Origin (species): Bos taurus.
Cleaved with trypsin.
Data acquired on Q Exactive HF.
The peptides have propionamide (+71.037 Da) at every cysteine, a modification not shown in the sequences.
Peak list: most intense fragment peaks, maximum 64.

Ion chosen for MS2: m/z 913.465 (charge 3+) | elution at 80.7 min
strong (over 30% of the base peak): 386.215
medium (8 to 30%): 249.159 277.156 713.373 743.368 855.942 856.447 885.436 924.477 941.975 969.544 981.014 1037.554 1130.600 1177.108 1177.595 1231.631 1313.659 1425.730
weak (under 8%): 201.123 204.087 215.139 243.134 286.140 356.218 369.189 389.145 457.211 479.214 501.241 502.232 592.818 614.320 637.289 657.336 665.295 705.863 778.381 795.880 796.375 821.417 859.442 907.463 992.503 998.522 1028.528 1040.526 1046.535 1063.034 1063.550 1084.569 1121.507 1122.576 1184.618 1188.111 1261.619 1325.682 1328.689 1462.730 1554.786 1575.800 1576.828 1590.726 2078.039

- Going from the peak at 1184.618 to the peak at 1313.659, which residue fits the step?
  Gap: 129.041 | Match: glutamate (E) | Residue mass: 129.043

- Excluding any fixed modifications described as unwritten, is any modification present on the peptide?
  No, none to report.

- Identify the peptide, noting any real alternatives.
  YLSDWILHREPPFDLIELDPNR
Conf.: 0.90

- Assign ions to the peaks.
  {"int(LS)": 201.123, "int(IE-CO)": 215.139, "int(IE)": 243.134, "a2": 249.159, "b2": 277.156, "int(LIE)": 356.218, "y3-NH3": 369.189, "y3": 386.215, "int(SDW)": 389.145, "int(PPFD)": 457.211, "b4": 479.214, "y4": 501.241, "int(LSDW)": 502.232, "b9++": 592.818, "y5": 614.320, "b10++": 657.336, "b5": 665.295, "b11++": 705.863, "y12++": 713.373, "y6": 743.368, "b6": 778.381, "y20+++": 821.417, "y14++": 855.942, "y7": 856.447, "b14++": 885.436, "precursor-H2O+++": 907.463, "y15++": 924.477, "b15++": 941.975, "y8": 969.544, "y16++": 981.014, "b16++": 998.522, "b8": 1028.528, "y17++": 1037.554, "b17++": 1063.034, "y9": 1084.569, "y18++": 1130.600, "b19++": 1177.108, "b9": 1184.618, "y19++": 1188.111, "y10": 1231.631, "b10": 1313.659, "y11": 1328.689, "y12": 1425.730, "y13": 1554.786}